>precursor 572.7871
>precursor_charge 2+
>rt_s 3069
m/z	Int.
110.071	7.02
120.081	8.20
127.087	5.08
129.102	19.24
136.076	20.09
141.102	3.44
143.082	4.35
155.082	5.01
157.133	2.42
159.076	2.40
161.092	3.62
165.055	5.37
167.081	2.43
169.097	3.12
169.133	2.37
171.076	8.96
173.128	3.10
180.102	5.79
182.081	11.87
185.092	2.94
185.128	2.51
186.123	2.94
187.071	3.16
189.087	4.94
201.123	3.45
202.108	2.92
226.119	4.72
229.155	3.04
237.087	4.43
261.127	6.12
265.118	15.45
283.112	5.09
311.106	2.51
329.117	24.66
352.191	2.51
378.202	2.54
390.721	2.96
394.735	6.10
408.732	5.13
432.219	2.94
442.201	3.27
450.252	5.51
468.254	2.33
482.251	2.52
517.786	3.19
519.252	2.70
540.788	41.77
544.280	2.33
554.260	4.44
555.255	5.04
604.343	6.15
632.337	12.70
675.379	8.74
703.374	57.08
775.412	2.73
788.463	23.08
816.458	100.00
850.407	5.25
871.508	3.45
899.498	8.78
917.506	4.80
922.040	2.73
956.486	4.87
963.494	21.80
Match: STSRSLALM[Oxidation]Y (0.99)
PTMs: oxidation on M9
Elemental formula: C48H81N13O17S
Calculated monoisotopic mass: 1143.5594 Da
Error: +0.2 ppm
Intensity explained: 73%
Bonds covered: 7 of 9
From protein: Synaptosomal-associated protein 29 (SNAP29, O95721)
Species: Homo sapiens
Measured neutral mass: 1143.560 Da
Residues the ladder does not order: S1-T2, S3-R4
Assignments: y1 +Y = 182.081, y2 +M[Oxidation] = 329.117, y3 +L = 442.201, y8 = 956.486, b2 +ST = 189.087, b4 +SR = 432.219, b5 +S = 519.252, b6 +L = 632.337, b7 +A = 703.374, b7^2 = 352.191, b8 +L = 816.458, b8^2 = 408.732, b9 +M[Oxidation] = 963.494, b9^2 = 482.251, y2-64 = 265.118, y2-18 = 311.106, y3-64 = 378.202, b2-18 = 171.076, b9-64 = 899.498, a2 = 161.092, a6 = 604.343, a7 = 675.379, a8 = 788.463, precursor-64^2 = 540.788, LA-28 internal = 157.133, SL-28 internal = 173.128, LA internal = 185.128, SL internal = 201.123, LM[Oxidation] internal = 261.127, imm. Y = 136.076

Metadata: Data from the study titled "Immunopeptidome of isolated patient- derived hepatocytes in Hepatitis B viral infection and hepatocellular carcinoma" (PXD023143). This sample is of Homo sapiens origin. Experimental condition: extract: HLA-I bound peptides (immunoprecipitation). Undigested sample; no protease applied. MS2 spectra: HCD, acquired on Orbitrap Fusion Lumos.